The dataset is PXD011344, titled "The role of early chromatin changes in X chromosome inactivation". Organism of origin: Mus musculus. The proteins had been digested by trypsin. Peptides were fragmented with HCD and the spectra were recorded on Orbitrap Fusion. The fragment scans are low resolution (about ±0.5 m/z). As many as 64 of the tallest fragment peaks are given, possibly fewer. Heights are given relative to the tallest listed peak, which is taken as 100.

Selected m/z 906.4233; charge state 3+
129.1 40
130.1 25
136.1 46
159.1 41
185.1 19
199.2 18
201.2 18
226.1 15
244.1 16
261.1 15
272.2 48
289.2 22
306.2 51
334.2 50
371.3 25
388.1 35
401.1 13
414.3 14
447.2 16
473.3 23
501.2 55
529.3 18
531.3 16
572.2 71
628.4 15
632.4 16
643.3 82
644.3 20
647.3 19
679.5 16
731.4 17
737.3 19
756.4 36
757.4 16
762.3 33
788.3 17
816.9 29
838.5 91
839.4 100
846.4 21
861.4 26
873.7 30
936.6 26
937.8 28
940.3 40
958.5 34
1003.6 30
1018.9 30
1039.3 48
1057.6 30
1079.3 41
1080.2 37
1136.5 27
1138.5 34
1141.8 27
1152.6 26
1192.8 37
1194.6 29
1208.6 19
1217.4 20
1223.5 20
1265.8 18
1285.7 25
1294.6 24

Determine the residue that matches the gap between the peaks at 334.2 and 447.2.
Gap of 113.0 observed, consistent with residue mass 113.1 for leucine or isoleucine (L/I).

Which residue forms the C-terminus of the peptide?
The residue is arginine (R).

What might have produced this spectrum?
WFILTDNCLYYFEYTTDKEPR - 99%

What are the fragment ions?
272.2 (y2) | 401.1 (y3) | 201.2 (y3 2+) | 529.3 (y4) | 846.4 (y7) | 1138.5 (y9) | 1285.7 (y10) | 643.3 (y10 2+) | 1079.3 (y17 2+) | 1136.5 (y18 2+) | 1192.8 (y19 2+) | 334.2 (b2) | 447.2 (b3) | 936.6 (b14 2+) | 1223.5 (b19 2+) | 306.2 (a2) | 136.1 (Y immonium) | 159.1 (W immonium)

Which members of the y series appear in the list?
y2, y3, y4, y7, y9, y10, y17, y18 and y19.

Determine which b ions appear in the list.
b2, b3, b14 and b19.

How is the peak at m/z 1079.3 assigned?
m/z 1079.3 is due to y17 2+, that is, the last 17 residues (TDNCLYYFEYTTDKEPR), charge 2+.

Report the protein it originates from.
Cytohesin-1 (Cyth1, Q9QX11), residues 282 to 302; it is shared, with other genes numbering 3.